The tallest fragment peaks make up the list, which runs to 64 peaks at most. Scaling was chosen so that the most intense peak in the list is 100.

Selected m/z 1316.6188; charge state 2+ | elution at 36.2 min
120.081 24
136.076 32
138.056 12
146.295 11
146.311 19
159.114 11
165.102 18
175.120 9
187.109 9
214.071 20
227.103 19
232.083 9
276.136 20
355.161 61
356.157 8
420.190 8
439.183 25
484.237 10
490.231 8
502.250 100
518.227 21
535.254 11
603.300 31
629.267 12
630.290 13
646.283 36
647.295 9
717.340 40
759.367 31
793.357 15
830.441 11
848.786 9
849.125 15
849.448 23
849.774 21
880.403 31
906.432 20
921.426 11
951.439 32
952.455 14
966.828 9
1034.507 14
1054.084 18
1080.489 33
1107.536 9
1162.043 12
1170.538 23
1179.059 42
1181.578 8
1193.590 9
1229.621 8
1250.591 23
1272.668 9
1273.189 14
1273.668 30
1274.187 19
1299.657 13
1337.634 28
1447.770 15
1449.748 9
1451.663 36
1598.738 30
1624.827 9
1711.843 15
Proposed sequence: FQPEQYQLFNSGIEAYNTPEEK (confidence 0.99)
Modified residues: none
Calculated mass: 2631.2129 Da
Mass error: +3.8 ppm
Cleavages seen: 15 of 21
Source protein: mannose-1-phosphate guanylyltransferase (Celly_2076, F0REC2)
Position in protein: 214-235
Species: Cellulophaga lytica
Observed mass: 2631.223 Da
Peptide ends: one end was not made by the enzyme
Fragment annotation:
- 120.08: F immonium
- 136.08: Y immonium
- 227.10: internal PE
- 276.14: b2+
- 355.16: internal QPE
- 356.16: b3-NH3+
- 420.19: internal QYQ
- 484.24: y4-H2O+
- 502.25: y4+
- 518.23: internal PEQY
- 603.30: y5+
- 630.29: b5+
- 646.28: internal PEQYQ
- 717.34: y6+
- 759.37: internal PEQYQL
- 793.36: b6+
- 880.40: y7+
- 921.43: b7+
- 951.44: y8+
- 1034.51: b8+
- 1080.49: y9+
- 1170.54: y20-NH3++
- 1179.06: y20++
- 1181.58: b9+
- 1193.59: y10+
- 1250.59: y11+
- 1337.63: y12+
- 1451.66: y13+
- 1598.74: y14+
- 1711.84: y15+

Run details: Species in the dataset: Cellulophaga lytica and Pseudosulfitobacter pseudonitzschiae. The protease used was trypsin. Mass spectrometer: Orbitrap Exploris 480. Fragmentation method: HCD.